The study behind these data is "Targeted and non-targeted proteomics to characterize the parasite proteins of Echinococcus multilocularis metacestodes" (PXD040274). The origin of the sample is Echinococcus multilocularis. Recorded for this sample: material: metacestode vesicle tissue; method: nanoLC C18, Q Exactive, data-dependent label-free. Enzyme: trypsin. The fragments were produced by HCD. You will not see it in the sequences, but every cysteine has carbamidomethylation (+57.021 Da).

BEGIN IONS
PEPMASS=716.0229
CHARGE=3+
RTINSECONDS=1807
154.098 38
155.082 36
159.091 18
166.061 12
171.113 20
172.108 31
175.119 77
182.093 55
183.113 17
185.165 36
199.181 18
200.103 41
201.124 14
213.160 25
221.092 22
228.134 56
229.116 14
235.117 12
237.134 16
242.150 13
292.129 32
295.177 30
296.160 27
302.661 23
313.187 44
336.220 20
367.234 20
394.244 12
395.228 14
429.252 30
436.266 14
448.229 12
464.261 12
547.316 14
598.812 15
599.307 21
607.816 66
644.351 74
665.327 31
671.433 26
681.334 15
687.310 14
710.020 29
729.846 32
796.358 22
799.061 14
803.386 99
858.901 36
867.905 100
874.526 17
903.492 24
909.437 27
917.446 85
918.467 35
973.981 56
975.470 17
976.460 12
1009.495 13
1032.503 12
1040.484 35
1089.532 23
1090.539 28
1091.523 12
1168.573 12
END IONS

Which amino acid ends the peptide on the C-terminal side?
R (arginine).

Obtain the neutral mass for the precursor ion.
Take the m/z, subtract 1.00728, multiply what remains by 3, and you get 2145.047 Da.

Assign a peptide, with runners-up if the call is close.
QALVEFEDQNDADRVIQR
Confidence: very high

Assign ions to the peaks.
| m/z | ion |
|---|---|
| 867.905 | y14++ |
| 803.386 | y13++ |
| 917.446 | y15++ |
| 175.119 | y1 |
| 607.816 | y10++ |
| 973.981 | y16++ |
| 182.093 | b2-H2O |
| 313.187 | b3 |
| 200.103 | b2 |
| 185.165 | int(LV-CO) |
| 858.901 | y14-H2O++ |
| 729.846 | y12++ |
| 172.108 | a2 |
| 665.327 | y11++ |
| 429.252 | y7++ |
| 295.177 | b3-H2O |
| 710.020 | parent-H2O+++ |
| 296.160 | b3-NH3 |
| 671.433 | y5 |
| 213.160 | int(LV) |
| 599.307 | y10-NH3++ |
| 336.220 | y5++ |
| 598.812 | y10-H2O++ |
| 229.116 | int(VE) |
| 395.228 | b4-NH3 |
| 201.124 | int(VE-CO) |
| 242.150 | int(IQ) |
| 1009.495 | y17++ |
| 394.244 | b4-H2O |